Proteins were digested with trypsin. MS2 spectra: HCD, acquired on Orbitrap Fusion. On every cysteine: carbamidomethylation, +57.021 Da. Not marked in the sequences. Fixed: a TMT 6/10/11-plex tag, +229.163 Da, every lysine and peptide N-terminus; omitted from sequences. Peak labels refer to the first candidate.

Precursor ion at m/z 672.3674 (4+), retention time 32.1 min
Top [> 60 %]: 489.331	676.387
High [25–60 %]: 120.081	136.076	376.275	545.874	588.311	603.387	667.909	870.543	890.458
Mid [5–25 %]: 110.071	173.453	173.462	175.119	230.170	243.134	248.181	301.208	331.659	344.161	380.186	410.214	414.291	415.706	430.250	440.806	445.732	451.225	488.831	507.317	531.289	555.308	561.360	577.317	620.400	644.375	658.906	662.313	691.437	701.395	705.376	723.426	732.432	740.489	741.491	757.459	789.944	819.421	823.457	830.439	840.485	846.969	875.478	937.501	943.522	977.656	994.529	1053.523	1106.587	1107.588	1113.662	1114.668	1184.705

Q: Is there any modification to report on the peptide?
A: No reportable modification.

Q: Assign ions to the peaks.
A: 376.275 [y1+], 440.806 [y3++], 977.656 [y4+], 489.331 [y4++], 545.874 [y5++], 603.387 [y6++], 667.909 [y7++], 732.432 [y8++], 789.944 [y9++], 846.969 [y10++], 875.478 [y11++], 301.208 [b1+], 414.291 [b2+], 561.360 [b3+], 676.387 [b4+], 823.457 [b5+], 937.501 [b6+], 994.529 [b7+], 658.906 [y7-H2O++], 723.426 [y8-H2O++], 120.081 [imm(F)], 230.170 [cleaved tag]

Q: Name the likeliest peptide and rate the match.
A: ALFDFNGNDEEDLPFKK
Estimated probability: 99%

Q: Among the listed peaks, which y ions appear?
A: y1, y3, y4, y5, y6, y7, y8, y9, y10 and y11.